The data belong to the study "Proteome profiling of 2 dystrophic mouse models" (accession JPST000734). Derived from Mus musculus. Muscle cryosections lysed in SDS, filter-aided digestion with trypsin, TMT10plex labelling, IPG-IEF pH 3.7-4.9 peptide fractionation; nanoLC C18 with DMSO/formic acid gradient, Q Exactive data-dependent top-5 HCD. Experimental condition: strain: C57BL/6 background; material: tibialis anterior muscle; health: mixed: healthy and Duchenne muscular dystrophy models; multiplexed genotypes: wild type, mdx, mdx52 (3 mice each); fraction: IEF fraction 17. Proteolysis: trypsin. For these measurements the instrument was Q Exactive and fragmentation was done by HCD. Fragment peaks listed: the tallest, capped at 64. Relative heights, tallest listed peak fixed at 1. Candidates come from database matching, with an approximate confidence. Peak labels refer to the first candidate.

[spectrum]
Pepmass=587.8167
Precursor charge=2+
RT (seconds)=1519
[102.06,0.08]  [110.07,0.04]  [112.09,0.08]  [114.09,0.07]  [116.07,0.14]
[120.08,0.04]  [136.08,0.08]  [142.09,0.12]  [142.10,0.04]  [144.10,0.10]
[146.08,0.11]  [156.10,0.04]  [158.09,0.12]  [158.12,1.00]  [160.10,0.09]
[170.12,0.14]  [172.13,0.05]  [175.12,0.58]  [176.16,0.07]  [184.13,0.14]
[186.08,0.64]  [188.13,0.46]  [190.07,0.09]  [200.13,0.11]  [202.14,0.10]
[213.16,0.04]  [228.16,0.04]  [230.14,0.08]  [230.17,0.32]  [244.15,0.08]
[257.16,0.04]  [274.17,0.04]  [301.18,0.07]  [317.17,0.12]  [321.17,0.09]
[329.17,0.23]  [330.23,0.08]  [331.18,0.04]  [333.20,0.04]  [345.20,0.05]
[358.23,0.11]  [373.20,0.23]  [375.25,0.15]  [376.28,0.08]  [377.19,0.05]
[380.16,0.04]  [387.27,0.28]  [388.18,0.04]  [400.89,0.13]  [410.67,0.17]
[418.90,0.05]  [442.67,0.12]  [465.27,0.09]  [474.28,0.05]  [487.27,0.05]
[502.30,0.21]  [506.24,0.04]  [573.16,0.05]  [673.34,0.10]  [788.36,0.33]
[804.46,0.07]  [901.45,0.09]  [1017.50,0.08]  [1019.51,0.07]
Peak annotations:
m/z 175.12: y_1 +R
m/z 387.27: y_3 +IV
m/z 502.30: y_4 +D
m/z 358.23: b_1 +(tmt)-Q
m/z 487.27: b_2 +E
m/z 673.34: b_4 +AD
m/z 788.36: b_5 +D
m/z 901.45: b_6 +I
m/z 158.09: y_1-NH3
m/z 257.16: y_2-NH3
m/z 330.23: a_1
m/z 102.06: E immonium
m/z 112.09: R-NH3 immonium
m/z 230.17: whole tag
ID: (tmt)-QEADDIVR - 99%
Error: -0.3 ppm
Matched intensity: 29%
Backbone bonds with an ion: 6 of 7
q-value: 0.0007
Protein: Laminin subunit gamma-1 (Lamc1, P02468)
Species: Mus musculus
Order not shown by the fragments: A3-D4